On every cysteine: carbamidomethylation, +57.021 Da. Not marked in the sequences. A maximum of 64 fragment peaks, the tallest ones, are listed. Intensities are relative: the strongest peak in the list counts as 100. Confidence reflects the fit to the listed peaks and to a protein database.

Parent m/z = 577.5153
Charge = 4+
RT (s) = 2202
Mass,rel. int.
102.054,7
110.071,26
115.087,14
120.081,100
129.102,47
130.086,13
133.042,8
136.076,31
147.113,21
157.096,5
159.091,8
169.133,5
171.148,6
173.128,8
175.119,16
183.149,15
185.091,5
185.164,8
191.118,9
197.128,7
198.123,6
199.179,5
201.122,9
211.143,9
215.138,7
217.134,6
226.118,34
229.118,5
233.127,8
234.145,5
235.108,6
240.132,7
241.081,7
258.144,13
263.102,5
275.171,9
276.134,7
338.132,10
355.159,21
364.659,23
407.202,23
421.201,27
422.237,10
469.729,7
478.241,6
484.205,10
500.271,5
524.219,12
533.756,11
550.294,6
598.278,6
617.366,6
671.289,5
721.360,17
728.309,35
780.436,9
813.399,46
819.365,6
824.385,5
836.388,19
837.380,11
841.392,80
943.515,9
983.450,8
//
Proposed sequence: DRHDFGLPQEEFDGNQFQK (prob. 0.99)
Formula: C101H143N29O34
Monoisotopic mass: 2306.0352 Da
Intensity explained: 71%
Order taken from the database: D1-D4, G14-N15
Marked peaks: 147.11 (y1 +K), 275.17 (y2 +Q), 422.24 (y3 +F), 550.29 (y4 +Q), 721.36 (y6 +GN), 836.39 (y7 +D), 983.45 (y8 +F), 524.22 (b4), 671.29 (b5 +F), 728.31 (b6 +G), 364.66 (b6++), 841.39 (b7 +L), 421.20 (b7++), 469.73 (b8++ +P), 533.76 (b9++ +Q), 598.28 (b10++ +E), 129.10 (y1-H2O), 130.09 (y1-NH3), 258.14 (y2-NH3), 819.37 (y7-NH3), 813.40 (a7), 183.15 (int(LP-CO)), 198.12 (int(PQ-CO)), 211.14 (int(LP)), 226.12 (int(PQ)), 235.11 (int(DF-CO)), 263.10 (int(DF)), 276.13 (int(QF)), 355.16 (int(PQE)), 484.21 (int(PQEE)), 102.05 (imm. E), 110.07 (imm. H), 120.08 (imm. F)

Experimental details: The sample: run type: standard. The experiment used HCD for fragmentation. The sample consists of synthetic peptides.